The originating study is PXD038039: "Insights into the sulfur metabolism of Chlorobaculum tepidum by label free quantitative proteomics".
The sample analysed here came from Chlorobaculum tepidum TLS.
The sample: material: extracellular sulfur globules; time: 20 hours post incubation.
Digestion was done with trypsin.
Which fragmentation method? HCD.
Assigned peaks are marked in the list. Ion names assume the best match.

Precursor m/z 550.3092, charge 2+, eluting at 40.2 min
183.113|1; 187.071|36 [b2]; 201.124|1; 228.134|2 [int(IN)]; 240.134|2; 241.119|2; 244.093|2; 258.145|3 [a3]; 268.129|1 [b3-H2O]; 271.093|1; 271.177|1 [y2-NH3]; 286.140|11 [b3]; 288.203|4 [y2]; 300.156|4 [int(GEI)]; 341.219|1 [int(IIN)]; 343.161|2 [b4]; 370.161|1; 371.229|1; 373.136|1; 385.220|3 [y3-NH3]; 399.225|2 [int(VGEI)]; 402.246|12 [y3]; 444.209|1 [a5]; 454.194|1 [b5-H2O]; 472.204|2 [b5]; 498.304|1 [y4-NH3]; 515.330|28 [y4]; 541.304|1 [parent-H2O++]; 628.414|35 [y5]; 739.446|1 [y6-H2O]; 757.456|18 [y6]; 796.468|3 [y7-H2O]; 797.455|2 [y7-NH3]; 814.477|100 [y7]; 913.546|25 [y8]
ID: GEVGEIINLR, probability 0.99
Modified residues: none
Calculated monoisotopic mass: 1098.6033 Da
Backbone bonds with an ion: 7 of 9
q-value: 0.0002
Protein: Ferrous iron transporter FeoA-like domain-containing protein (CT1744, Q8KBP1)
Position in protein: 10-19
Measured neutral mass: 1098.604 Da